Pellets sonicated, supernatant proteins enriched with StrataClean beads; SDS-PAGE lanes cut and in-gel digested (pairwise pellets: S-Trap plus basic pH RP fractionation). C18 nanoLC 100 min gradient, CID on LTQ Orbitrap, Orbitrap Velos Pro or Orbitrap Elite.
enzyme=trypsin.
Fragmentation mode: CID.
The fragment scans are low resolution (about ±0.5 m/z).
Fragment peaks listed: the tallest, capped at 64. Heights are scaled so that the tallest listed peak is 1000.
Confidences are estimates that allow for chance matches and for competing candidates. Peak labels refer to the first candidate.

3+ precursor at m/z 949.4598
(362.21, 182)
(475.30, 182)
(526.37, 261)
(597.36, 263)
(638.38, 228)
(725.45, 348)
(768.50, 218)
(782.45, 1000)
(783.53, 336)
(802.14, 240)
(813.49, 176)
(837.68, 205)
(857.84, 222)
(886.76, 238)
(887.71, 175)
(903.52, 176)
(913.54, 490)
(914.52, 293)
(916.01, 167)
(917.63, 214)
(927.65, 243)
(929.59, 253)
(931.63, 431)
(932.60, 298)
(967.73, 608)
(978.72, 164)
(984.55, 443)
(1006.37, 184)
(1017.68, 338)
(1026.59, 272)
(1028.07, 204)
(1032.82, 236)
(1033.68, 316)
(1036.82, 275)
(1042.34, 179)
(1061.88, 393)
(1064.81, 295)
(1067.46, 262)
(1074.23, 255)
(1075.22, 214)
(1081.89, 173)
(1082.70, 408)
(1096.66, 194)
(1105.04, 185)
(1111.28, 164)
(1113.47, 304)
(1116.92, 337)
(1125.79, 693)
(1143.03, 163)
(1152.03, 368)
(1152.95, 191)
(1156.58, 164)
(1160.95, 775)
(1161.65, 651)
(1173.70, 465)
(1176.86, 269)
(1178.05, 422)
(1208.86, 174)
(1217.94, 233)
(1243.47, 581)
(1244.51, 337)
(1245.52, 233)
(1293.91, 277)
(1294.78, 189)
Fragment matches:
362.21,y3 +TNK
475.30,y4 +L
638.38,y5 +Y
725.45,y6 +S
782.45,y7 +G
913.54,y8 +M
984.55,y9 +A
1113.47,y10 +E
837.68,y15^2
1017.68,y18^2 +NFV
1125.79,y20^2 +SE
1160.95,y21^2 +A
1217.94,y22^2 +I
526.37,b5
597.36,b6 +A
813.49,b8 +SE
927.65,b9 +N
1173.70,b11 +FV
802.14,b15^2
967.73,b18^2 +MEA
1061.88,b20^2 +MG
1105.04,b21^2 +S
1243.47,b23^2 +YL
1293.91,b24^2 +T
783.53,y7 isotope
914.52,y8 isotope
Top hit: GIELIASENFVSDQVMEAMGSYLTNK [near certain, 99%]
Organism: Xylanibacter ruminicola | Measured neutral mass: 2845.358 Da | Residues the ladder does not order: G1-L4, S7-E8, F10-V11, S12-V15, N25-K26